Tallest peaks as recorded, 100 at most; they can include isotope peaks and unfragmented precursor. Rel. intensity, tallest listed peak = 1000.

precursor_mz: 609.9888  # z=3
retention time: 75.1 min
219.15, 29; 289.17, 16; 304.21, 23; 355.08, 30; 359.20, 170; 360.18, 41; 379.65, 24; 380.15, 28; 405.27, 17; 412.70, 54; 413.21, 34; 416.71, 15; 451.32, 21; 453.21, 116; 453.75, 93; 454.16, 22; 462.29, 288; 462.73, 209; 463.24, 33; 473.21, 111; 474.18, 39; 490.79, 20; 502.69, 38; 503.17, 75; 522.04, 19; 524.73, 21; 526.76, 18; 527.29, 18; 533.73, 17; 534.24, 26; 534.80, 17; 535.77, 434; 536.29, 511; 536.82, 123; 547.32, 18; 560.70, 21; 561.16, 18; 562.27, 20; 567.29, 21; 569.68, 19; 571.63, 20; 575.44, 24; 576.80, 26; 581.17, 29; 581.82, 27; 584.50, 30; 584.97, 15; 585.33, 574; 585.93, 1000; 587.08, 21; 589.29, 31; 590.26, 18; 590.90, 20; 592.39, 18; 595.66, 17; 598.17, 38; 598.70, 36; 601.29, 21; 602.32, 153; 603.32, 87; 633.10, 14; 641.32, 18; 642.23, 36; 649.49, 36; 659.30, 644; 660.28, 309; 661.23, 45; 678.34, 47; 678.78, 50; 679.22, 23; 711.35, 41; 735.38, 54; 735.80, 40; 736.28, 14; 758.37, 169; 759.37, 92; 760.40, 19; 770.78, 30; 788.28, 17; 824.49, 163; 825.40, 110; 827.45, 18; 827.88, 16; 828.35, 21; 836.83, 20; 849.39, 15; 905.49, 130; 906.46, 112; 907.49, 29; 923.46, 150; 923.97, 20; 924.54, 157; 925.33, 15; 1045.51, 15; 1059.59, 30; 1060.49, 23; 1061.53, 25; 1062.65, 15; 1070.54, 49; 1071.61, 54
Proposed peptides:
- [TMTpro]-YADGIVFVGENPSR	confident
Modifications: a TMTpro tag on the N-terminus; Calculated mass: 1826.9488 Da; Precursor error: -2.3 ppm; Share of listed intensity explained: 51%; Bonds covered: 8 of 13; Protein: Proteasome subunit alpha (prcA, A0A291Q4N4); Organism: Streptomyces formicae; Peptide ends: one end was not made by the enzyme; Stretches of unproven order: Y1-G4, P12-R14
What each peak is: y3 +PSR 359.20 | y4 +N 473.21 | y5 +E 602.32 | y6 +G 659.30 | y7 +V 758.37 | y7^2 379.65 | y8 +F 905.49 | y8^2 453.21 | b4 711.35 | b5 +I 824.49 | b6 +V 923.46 | b6^2 462.29 | b7 +F 1070.54 | b7^2 536.29 | b8^2 +V 585.33 | b10^2 +GE 678.34 | b11^2 +N 735.38 | y6-17 642.23 | y3 isotope 360.18 | y4 isotope 474.18 | y6 isotope 660.28 | y7 isotope 759.37 | b5 isotope 825.40

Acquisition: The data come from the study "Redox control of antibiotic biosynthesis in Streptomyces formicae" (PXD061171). Origin (species): Streptomyces formicae. Experimental condition: material: whole-cell biomass; medium: SFM agar; time: 5 days growth. The sample was digested using trypsin. The spectra come from Orbitrap Eclipse, and fragmentation was by CID. Fragment masses are of low resolution, good to about 0.5 m/z.